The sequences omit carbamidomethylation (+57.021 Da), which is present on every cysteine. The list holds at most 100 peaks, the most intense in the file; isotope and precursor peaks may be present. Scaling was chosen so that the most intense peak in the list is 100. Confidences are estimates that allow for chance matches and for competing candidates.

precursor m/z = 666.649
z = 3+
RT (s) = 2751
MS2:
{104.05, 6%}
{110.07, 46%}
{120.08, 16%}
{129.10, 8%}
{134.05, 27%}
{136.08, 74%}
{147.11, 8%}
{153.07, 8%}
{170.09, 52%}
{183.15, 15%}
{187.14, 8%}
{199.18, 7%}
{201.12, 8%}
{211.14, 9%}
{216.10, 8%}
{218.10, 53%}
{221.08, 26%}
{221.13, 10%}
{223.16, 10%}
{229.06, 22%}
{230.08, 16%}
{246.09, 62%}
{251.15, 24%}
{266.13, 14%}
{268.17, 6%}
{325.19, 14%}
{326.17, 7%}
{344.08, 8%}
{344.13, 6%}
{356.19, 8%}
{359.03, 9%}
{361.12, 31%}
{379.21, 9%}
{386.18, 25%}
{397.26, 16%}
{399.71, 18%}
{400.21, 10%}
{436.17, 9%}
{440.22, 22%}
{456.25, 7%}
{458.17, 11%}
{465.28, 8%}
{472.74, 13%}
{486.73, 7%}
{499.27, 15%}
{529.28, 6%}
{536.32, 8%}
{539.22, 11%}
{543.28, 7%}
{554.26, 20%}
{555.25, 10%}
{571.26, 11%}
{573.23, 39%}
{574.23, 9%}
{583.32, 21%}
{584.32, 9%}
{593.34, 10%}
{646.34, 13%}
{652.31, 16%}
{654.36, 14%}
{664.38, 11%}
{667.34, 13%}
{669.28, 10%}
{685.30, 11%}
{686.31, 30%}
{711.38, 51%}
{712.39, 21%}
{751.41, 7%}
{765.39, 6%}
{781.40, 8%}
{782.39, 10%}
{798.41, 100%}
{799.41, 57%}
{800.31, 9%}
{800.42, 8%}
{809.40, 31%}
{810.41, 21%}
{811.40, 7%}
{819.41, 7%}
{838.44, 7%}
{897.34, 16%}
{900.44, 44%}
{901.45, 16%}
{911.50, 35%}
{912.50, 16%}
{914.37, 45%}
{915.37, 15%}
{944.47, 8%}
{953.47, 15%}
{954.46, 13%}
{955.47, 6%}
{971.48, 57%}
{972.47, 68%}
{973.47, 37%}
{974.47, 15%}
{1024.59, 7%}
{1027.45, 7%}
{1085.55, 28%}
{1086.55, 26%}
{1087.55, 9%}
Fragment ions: 134.05: y1; 221.08: y2; 436.17: y4; 573.23: y5; 686.31: y6; 900.44: y8; 971.48: y9; 819.41: y15^2; 246.09: b2; 361.12: b3; 458.17: b4; 571.26: b5; 685.30: b6; 914.37: b8; 1027.45: b9; 669.28: y6-NH3; 953.47: y9-H2O; 954.46: y9-NH3; 229.06: b2-NH3; 897.34: b8-NH3; 218.10: a2; 325.19: int. PLN; 326.17: int. DPL; 344.13: int. MDP; 379.21: int. LHQ; 440.22: int. DPLN; 465.28: int. TLLH; 554.26: int. PLNDN; 667.34: int. PLNDNI; 104.05: immonium M; 110.07: immonium H; 574.23: y5 isotope; 901.45: y8 isotope; 915.37: b8 isotope
Putative peptide: NMDPLNDNIATLLHQSSD
Confidence in the match: 0.99
Molecular formula: C82H132N24O32S | Matched intensity: 39% | Protein's organism: Homo sapiens | Precursor neutral mass: 1996.925 Da | Order taken from the database: N1-M2, D7-N8, T11-L12, Q15-S16

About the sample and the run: This sample is of Homo sapiens origin. Experimental condition: strain: HUVEC; material: endothelial cell lysate immunoprecipitate; treatment: VEGF; time: 60 min; extract: control IP (mouse IgG); method: nanoLC-MS/MS Q Exactive, label-free DDA. MS/MS fragmentation: HCD.